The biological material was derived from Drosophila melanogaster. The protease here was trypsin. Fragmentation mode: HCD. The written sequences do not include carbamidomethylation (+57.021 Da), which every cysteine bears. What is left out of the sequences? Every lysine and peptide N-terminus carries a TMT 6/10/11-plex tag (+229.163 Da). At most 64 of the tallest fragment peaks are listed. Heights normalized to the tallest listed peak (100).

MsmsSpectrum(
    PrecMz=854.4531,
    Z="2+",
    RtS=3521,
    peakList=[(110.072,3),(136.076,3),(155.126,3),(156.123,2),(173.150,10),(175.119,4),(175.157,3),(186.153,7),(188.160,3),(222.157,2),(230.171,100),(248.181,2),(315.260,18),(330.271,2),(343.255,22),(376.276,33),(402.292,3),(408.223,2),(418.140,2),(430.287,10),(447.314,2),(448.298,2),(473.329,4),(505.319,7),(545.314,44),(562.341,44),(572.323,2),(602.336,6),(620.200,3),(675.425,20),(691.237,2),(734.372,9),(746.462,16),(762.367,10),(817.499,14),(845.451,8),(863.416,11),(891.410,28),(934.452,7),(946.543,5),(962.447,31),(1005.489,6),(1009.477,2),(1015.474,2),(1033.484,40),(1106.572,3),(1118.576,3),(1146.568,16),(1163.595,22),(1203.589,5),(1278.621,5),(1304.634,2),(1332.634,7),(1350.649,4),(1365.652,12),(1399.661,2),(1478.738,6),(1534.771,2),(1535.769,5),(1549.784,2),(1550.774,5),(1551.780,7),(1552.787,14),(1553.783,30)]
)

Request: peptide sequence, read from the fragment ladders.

Converting the precursor at m/z 854.4531 (2+) to neutral mass gives 1706.892 Da.

y ladder, starting at 19.018 for water plus a proton, read from the C-terminus:
y1 376.276: +357.258 = K(+229.16)
y2 505.319: +129.043 = E
y3 562.341: +57.022 = G
y4 675.425: +113.084 = L/I
y5 746.462: +71.037 = A
y6 817.499: +71.037 = A
y7 946.543: +129.044 = E
y8 1106.572: +160.029 = C(+57.02)
y9 1163.595: +57.023 = G
y10 1278.621: +115.026 = D
y11 1365.652: +87.031 = S
End of the y ladder to MH+: 342.25 = L/I with the terminal +229.16

b ions read from the N-terminal end; the starting point is a proton (1.007):
b1 343.255: +342.248 = L/I with the terminal +229.16
b2 430.287: +87.032 = S
b3 545.314: +115.027 = D
b4 602.336: +57.022 = G
b5 762.367: +160.031 = C(+57.02)
b6 891.410: +129.043 = E
b7 962.447: +71.037 = A
b8 1033.484: +71.037 = A
b9 1146.568: +113.084 = L/I
b10 1203.589: +57.021 = G
b11 1332.634: +129.045 = E
Difference between MH+ less water and the last b ion: 357.25 = K(+229.16)

Calculated mass 1706.891 Da; matched peptide LSDGCEAAIGEK. The steps do not tell L from I, so the letters chosen there are not shown by the ladders.

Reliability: near certain, 99%
Peak labels:
mz,ion
230.17,tag ion
315.26,a1
343.26,b1
376.28,y1
402.29,a2
418.14,internal GCEA
430.29,b2
505.32,y2
545.31,b3
562.34,y3
602.34,b4
675.43,y4
734.37,a5
746.46,y5
762.37,b5
817.50,y6
845.45,precursor-H2O++
863.42,a6
891.41,b6
934.45,a7
946.54,y7
962.45,b7
1005.49,a8
1015.47,b8-H2O
1033.48,b8
1106.57,y8
1118.58,a9
1146.57,b9
1163.60,y9
1203.59,b10
1278.62,y10
1304.63,a11
1332.63,b11
1365.65,y11